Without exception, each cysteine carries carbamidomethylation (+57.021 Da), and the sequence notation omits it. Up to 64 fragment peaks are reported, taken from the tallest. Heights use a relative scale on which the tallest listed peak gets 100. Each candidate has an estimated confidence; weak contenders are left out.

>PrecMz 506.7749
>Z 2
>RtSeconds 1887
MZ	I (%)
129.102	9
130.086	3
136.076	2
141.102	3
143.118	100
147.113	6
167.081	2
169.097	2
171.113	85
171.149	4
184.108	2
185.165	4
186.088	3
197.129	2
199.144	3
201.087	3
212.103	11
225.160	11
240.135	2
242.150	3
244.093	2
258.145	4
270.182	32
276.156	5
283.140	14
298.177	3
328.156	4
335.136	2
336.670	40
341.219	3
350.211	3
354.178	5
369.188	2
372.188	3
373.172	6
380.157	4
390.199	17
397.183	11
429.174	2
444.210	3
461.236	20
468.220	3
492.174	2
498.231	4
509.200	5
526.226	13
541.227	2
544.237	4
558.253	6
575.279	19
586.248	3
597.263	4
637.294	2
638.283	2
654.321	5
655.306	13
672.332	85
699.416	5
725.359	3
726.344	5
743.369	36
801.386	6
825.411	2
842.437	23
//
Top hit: AVVAPNANEK, probability 0.99
Mods: none; Precursor error: +0.3 ppm; Matched intensity: 88%; Bond coverage: 8 of 9; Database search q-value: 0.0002; From protein: Aspartate--tRNA ligase (aspS, Q8RGJ4); Residues: 326-335
Ions assigned:
ion	m/z
y1	147.113
y2	276.156
y3	390.199
y4	461.236
y5	575.279
y6	672.332
y6²⁺	336.670
y7	743.369
y7²⁺	372.188
y8	842.437
b2	171.113
b3	270.182
b4	341.219
y1-H2O	129.102
y1-NH3	130.086
y2-H2O	258.145
y3-NH3	373.172
y4-NH3	444.210
y5-NH3	558.253
y6-H2O	654.321
y6-NH3	655.306
y6-NH3²⁺	328.156
y7-H2O	725.359
y7-NH3	726.344
y8-NH3	825.411
a2	143.118
internal-AP-CO	141.102
internal-AP	169.097
internal-VV-CO	171.149
internal-PN-CO	184.108
internal-NA	186.088
internal-VV	199.144
internal-PN	212.103
internal-NE	244.093
internal-APN	283.140
internal-APNA	354.178
internal-PNAN	397.183
internal-NANE	429.174
internal-PNANE	526.226

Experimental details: Organism: Fusobacterium nucleatum subsp. nucleatum ATCC 23726. Experimental condition: strain: ATCC 23726; material: cells; genome: NZ_CP028109.1. Digestion: trypsin. The mass spectrometer used was Orbitrap Fusion, with HCD as the fragmentation method.